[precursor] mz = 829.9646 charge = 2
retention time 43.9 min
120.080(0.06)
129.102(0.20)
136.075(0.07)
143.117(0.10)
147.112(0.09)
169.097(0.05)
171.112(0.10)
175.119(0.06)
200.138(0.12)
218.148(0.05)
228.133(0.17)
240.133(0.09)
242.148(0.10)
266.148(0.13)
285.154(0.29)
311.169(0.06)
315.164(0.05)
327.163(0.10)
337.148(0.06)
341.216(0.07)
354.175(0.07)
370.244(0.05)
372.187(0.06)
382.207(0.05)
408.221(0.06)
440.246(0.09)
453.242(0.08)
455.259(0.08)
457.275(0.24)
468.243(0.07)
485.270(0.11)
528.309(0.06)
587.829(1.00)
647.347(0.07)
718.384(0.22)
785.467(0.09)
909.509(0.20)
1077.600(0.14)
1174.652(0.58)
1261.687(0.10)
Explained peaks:
- y14²⁺, 587.829
- y14, 1174.652
- b3, 285.154
- y5, 457.275
- y11, 909.509
- y1-H2O, 129.102
- internal-LN, 228.133
- y13, 1077.600
- internal-PPA, 266.148
- y2-H2O, 200.138
- b5, 485.270
- y15, 1261.687
- a2, 143.117
- b2, 171.112
- internal-APA, 240.133
- y1, 147.112
- y5-NH3, 440.246
- y11²⁺, 455.259
- internal-PAAAAA, 453.242
- b5-NH3, 468.243
- internal-LNL, 341.216
- internal-PAPAA, 408.221
- internal-APAA, 311.169
- y6, 528.309
- y2, 218.148
- internal-PA, 169.097
- internal-PAAAA, 382.207
- internal-NLS, 315.164
Candidate: GLNLSPPAPAAAAAPAAAK
Confidence in the match: 99%
Other possibilities: none
Calculated mass: 1657.9152 Da; Bond coverage: 10 of 18; Source protein: Translation elongation factor EF1B beta/delta subunit guanine nucleotide exchange domain-containing protein (PTTT1_LOCUS23195, A0A8J9X2J4); Location: 104-122; Measured neutral mass: 1657.915 Da

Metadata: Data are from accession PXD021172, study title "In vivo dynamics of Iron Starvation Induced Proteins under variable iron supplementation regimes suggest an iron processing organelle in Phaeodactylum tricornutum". In terms of species, the sample is from Phaeodactylum tricornutum. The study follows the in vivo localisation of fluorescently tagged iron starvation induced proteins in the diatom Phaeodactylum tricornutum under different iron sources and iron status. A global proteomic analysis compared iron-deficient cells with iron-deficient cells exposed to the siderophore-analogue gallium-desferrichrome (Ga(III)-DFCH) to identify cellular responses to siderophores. Recorded for this sample: material: cells. The protease used was trypsin. MS/MS acquired on Q Exactive Plus.